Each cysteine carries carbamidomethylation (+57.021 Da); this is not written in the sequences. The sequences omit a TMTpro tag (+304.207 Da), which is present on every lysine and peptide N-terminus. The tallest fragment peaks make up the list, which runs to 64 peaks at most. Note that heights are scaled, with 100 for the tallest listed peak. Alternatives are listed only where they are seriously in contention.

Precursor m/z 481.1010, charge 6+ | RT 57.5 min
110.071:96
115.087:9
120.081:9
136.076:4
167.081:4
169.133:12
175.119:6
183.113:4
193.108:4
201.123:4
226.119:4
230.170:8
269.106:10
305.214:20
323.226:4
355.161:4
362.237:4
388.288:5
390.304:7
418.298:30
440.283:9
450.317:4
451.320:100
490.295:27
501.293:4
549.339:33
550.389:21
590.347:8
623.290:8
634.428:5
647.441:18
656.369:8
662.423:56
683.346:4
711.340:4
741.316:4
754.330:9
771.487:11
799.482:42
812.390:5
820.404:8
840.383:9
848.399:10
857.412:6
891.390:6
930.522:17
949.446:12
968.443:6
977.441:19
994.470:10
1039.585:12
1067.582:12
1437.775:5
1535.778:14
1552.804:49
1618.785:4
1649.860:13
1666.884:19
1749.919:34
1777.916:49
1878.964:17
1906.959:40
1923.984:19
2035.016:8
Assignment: LMLHMHVDRDPQEQVTPVK
Certainty: 99%
Alternative assignments: -
Formula: C114[13C]14H211N31[15N]4O35S2
Calculated mass: 2880.5599 Da
Precursor mass error: +0.8 ppm
Protein: Inositol 1,4,5-trisphosphate-gated calcium channel ITPR1 (Itpr1, P29994)
Observed mass: 2880.562 Da
Order not fixed by the main ion series: V7-R9, V15-T16
Interpreted peaks: y1 = 451.32; imm(H) = 110.07; b3 = 662.42; b10 = 1552.80; b12 = 1777.92; b4 = 799.48; b13 = 1906.96; a12 = 1749.92; b2 = 549.34; b1 = 418.30; y2 = 550.39; intact tag = 305.21; y3 = 647.44; a13 = 1878.96; b5 = 930.52; b10-NH3 = 1535.78; b11 = 1649.86; a6 = 1039.59; b6 = 1067.58; a4 = 771.49; int HM = 269.11; b14 = 2035.02; a1 = 390.30; a3 = 634.43; b9 = 1437.78; int VT = 201.12; int PQE = 355.16; int VT-H2O = 183.11; int PQ = 226.12

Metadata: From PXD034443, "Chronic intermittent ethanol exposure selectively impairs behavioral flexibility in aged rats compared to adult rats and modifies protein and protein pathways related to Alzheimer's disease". The sample was obtained from Rattus norvegicus. Sample details: material: hippocampus; time: young adult (8 weeks old at start); tmt mix: ethanol gavage and water gavage rats; fraction: 10. The peptides result from digestion with trypsin. Which instrument? Q Exactive HF.